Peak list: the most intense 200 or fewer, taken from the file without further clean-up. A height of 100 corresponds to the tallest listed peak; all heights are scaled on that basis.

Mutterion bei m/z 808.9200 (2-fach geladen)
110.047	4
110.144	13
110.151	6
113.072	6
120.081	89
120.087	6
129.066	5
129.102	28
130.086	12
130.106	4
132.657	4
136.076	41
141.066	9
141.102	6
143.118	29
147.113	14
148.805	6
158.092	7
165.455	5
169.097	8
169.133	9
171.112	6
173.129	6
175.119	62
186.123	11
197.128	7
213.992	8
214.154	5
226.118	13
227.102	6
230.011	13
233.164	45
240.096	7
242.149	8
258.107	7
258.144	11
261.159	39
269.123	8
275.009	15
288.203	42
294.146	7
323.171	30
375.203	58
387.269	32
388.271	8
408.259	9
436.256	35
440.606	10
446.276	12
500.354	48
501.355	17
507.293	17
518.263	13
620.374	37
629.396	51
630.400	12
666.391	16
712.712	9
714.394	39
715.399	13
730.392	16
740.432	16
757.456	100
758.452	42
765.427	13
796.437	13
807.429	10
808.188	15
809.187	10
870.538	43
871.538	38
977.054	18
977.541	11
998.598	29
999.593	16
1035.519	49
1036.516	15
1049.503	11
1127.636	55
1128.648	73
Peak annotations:
175.119 → y1 +R
288.203 → y2 +L
387.269 → y3 +V
500.354 → y4 +L
629.396 → y5 +E
757.456 → y6 +Q
870.538 → y7 +I
998.598 → y8 +Q
1127.636 → y9 +E
158.092 → y1-NH3
740.432 → y6-NH3
388.271 → y3 isotope
501.355 → y4 isotope
630.400 → y5 isotope
871.538 → y7 isotope
999.593 → y8 isotope
1128.648 → y9 isotope
Possible sequences: {"TQ(+0.98)C(+57.02)VEQIQELVLR": 0.98}
Chemical formula: C68H117N19O24S; Calculated mass: 1615.8240 Da; Mass error: +0.9 ppm; Matched intensity: 38%; Bonds covered: 9 of 12; Source protein: BRCA2 and CDKN1A-interacting protein (BCCIP, Q9P287); Location: 139-151

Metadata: The sample comes from Homo sapiens. The method of fragmentation was HCD.